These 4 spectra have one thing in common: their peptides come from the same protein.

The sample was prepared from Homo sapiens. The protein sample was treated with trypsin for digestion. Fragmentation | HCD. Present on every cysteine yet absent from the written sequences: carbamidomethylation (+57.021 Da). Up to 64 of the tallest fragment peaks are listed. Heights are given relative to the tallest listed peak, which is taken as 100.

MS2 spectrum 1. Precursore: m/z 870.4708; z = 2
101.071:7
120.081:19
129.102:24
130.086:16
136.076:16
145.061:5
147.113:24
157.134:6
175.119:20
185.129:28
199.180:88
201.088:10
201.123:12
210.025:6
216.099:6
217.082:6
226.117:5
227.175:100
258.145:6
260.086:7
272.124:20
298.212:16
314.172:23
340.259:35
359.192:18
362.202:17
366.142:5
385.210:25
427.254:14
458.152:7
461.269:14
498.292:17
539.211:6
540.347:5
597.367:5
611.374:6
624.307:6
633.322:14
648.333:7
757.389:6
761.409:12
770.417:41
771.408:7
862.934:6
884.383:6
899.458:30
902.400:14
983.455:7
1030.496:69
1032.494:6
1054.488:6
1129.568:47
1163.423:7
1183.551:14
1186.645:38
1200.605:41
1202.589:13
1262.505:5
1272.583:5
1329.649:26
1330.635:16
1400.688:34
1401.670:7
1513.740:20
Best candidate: LILAEAVMEGRPTPDK
Certainty: 99%
Other contenders: nothing close
Fragment assignments: 147.113 (y1), 359.192 (y3), 770.417 (y7), 899.458 (y8), 1030.496 (y9), 1129.568 (y10), 1200.605 (y11), 1329.649 (y12), 1400.688 (y13), 757.389 (y14(2+)), 227.175 (b2), 340.259 (b3), 611.374 (b6), 129.102 (y1-H2O), 130.086 (y1-NH3), 199.180 (a2), 157.134 (LA-CO internal), 185.129 (LA internal), 201.088 (AE internal), 272.124 (AEA internal), 298.212 (ILA internal), 314.172 (LAE internal), 385.210 (LAEA internal), 427.254 (ILAE internal)

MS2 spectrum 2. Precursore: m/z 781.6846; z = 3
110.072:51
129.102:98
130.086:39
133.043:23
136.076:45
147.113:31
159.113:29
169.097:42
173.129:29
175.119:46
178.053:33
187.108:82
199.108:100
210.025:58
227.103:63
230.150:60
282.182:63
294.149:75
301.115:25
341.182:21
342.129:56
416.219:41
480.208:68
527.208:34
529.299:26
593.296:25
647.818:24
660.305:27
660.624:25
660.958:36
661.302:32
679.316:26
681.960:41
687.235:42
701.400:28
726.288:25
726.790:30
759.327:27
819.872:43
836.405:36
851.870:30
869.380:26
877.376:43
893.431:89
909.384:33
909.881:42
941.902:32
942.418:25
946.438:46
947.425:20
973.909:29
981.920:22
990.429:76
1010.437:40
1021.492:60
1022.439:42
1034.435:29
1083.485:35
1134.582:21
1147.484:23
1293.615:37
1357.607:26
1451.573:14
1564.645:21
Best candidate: VSLPEDGQCPLHCEQIGEM[+15.9949]K
Certainty: 99%
Other contenders: nothing close
Fragment assignments: 147.113 (y1), 294.149 (y2), 480.208 (y4), 593.296 (y5), 1010.437 (y8), 1147.484 (y9), 1357.607 (y11), 679.316 (y11(2+)), 759.327 (y12(2+)), 851.870 (y14(2+)), 909.384 (y15(2+)), 973.909 (y16(2+)), 1022.439 (y17(2+)), 681.960 (y17(3+)), 187.108 (b2), 1083.485 (b10), 129.102 (y1-H2O), 130.086 (y1-NH3), 230.150 (y2-CH4SO), 529.299 (y5-CH4SO), 819.872 (y14-CH4SO(2+)), 941.902 (y16-CH4SO(2+)), 990.429 (y17-CH4SO(2+)), 169.097 (b2-H2O), 282.182 (b3-H2O), 159.113 (a2), 301.115 (DGQ internal), 342.129 (PED internal), 527.208 (PEDGQ internal), 110.072 (Imm-H), 133.043 (Imm-C(cam)), 909.881 (y15(2+) isotope)

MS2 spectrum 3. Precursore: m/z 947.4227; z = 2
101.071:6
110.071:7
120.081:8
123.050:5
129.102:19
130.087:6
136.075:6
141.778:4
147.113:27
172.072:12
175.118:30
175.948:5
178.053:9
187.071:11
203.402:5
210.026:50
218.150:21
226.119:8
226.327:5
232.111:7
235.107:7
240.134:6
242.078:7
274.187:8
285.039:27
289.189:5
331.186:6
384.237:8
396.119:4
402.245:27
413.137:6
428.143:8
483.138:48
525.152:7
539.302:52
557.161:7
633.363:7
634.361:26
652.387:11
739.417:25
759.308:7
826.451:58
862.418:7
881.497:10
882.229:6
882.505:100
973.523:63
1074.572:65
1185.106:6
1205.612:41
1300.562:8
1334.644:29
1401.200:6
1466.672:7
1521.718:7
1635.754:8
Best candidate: NGSDGEEMTFSSLHQVR
Certainty: 99%
Other contenders: nothing close
Fragment assignments: 175.118 (y1), 274.187 (y2), 402.245 (y3), 539.302 (y4), 652.387 (y5), 739.417 (y6), 826.451 (y7), 973.523 (y8), 1074.572 (y9), 1205.612 (y10), 1334.644 (y11), 1635.754 (y14), 172.072 (b2), 384.237 (y3-H2O), 242.078 (b3-NH3), 413.137 (b5-H2O), 187.071 (GE internal), 235.107 (FS internal), 101.071 (Imm-Q), 110.071 (Imm-H), 120.081 (Imm-F)

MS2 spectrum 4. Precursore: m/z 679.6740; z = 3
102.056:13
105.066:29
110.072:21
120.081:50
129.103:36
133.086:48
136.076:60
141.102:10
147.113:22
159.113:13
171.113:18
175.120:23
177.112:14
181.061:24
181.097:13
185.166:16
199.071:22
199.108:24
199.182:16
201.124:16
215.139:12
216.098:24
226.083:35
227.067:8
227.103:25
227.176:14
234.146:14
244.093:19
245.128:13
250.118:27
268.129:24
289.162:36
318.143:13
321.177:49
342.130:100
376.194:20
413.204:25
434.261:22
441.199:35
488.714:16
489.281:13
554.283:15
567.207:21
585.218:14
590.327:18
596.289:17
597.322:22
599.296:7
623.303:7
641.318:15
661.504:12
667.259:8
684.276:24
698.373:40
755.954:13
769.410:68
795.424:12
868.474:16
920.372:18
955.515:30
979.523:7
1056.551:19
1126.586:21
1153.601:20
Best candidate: ENPEDVLSPTSVATYLSSK
Certainty: 99%
Other contenders: nothing close
Fragment assignments: 147.113 (y1), 234.146 (y2), 321.177 (y3), 434.261 (y4), 597.322 (y5), 698.373 (y6), 769.410 (y7), 868.474 (y8), 955.515 (y9), 1056.551 (y10), 1153.601 (y11), 244.093 (b2), 585.218 (b5), 684.276 (b6), 129.103 (y1-H2O), 226.083 (b2-H2O), 227.067 (b2-NH3), 567.207 (b5-H2O), 667.259 (b6-NH3), 102.056 (a1), 216.098 (a2), 342.130 (PED internal), 441.199 (PEDV internal), 554.283 (PEDVL internal), 641.318 (PEDVLS internal), 136.076 (Imm-Y)

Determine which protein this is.
CDK5 regulatory subunit-associated protein 2 (CDK5RAP2, Q96SN8).